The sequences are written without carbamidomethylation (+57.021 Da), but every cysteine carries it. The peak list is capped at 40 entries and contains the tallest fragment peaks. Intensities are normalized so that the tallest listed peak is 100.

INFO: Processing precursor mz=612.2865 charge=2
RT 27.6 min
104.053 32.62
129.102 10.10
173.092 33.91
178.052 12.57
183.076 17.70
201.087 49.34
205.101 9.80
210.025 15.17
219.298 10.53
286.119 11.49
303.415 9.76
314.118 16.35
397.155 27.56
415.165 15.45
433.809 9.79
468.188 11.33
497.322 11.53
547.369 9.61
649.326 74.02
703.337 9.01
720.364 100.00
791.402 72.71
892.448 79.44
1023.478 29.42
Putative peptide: EAMTAAGNTTTR
Probability: 0.90
Modified residues: none | Formula: C47H82N16O20S | Error: -2.2 ppm | Intensity explained: 74% | Bond coverage: 5 of 11 | Measured neutral mass: 1222.558 Da | Order taken from the database: E1-A2, G7-R12
Interpreted peaks: 720.364 y7; 892.448 y9; 649.326 y6; 791.402 y8; 201.087 b2; 173.092 a2; 104.053 M immonium; 183.076 b2-H2O; 314.118 b3-H2O; 415.165 b4-H2O; 703.337 y7-NH3

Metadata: Digestion protease: trypsin. Instrument: Q Exactive (fragmentation by HCD).